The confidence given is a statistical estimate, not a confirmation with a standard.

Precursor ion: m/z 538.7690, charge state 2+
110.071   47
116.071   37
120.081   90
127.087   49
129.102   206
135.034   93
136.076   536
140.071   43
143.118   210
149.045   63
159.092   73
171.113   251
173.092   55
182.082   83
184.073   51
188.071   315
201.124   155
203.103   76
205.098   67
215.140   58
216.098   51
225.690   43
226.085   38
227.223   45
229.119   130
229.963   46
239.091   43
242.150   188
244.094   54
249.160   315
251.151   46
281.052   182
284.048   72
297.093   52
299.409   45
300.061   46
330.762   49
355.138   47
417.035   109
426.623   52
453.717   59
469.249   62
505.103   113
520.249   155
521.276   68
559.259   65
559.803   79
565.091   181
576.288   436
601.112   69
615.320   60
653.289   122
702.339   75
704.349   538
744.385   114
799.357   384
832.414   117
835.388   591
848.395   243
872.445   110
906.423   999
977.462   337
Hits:
* VAAMQSRQW: 99%
Molecular formula: C46H73N15O13S | Error: +0.1 ppm | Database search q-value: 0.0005 | Organism: Homo sapiens | Measured neutral mass: 1075.523 Da
Interpreted peaks: 143.118 a2, 159.092 Imm-W, 171.113 b2, 205.098 y1, 216.098 internal QS, 242.150 b3, 453.717 y7^2+, 559.259 y4-NH3, 576.288 y4, 704.349 y5, 744.385 b7, 835.388 y6, 872.445 b8, 906.423 y7, 977.462 y8

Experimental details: The sample comes from Homo sapiens. No protease was used to prepare these peptides. MS instrument: Orbitrap Ascend.